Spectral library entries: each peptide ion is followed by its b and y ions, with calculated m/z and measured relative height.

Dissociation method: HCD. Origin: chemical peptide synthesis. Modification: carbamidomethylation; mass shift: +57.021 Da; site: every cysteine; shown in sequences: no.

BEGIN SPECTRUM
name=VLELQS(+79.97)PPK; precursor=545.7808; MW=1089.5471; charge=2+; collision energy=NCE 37
147.113:17 <y(1)>
213.160:32 <b(2)>
244.166:17 <y(2)>
341.218:100 <y(3)>
508.217:4 <y(4)>
749.359:11 <y(6)>
878.402:7 <y(7)>
991.486:4 <y(8)>
END SPECTRUM

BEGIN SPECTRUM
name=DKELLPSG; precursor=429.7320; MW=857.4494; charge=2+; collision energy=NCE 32
163.071:16 <y(2)>
244.129:15 <b(2)>
260.124:100 <y(3)>
373.172:20 <b(3)>
373.208:7 <y(4)>
486.256:49 <b(4)>
599.340:55 <b(5)>
696.393:2 <b(6)>
END SPECTRUM

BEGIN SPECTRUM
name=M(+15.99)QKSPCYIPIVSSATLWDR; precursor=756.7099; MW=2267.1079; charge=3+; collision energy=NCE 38
175.119:85 <y(1)>
276.101:21 <b(2)>
290.146:9 <y(2)>
374.659:8 <b(6)^2+>
404.196:10 <b(3)>
456.191:8 <b(7)^2+>
476.225:14 <y(3)>
491.228:21 <b(4)>
561.260:6 <b(9)^2+>
589.309:13 <y(4)>
690.357:22 <y(5)>
748.312:21 <b(6)>
761.394:18 <y(6)>
848.426:34 <y(7)>
911.375:21 <b(7)>
935.458:66 <y(8)>
1024.459:9 <b(8)>
1034.526:65 <y(9)>
1147.611:14 <y(10)>
1244.663:100 <y(11)>
END SPECTRUM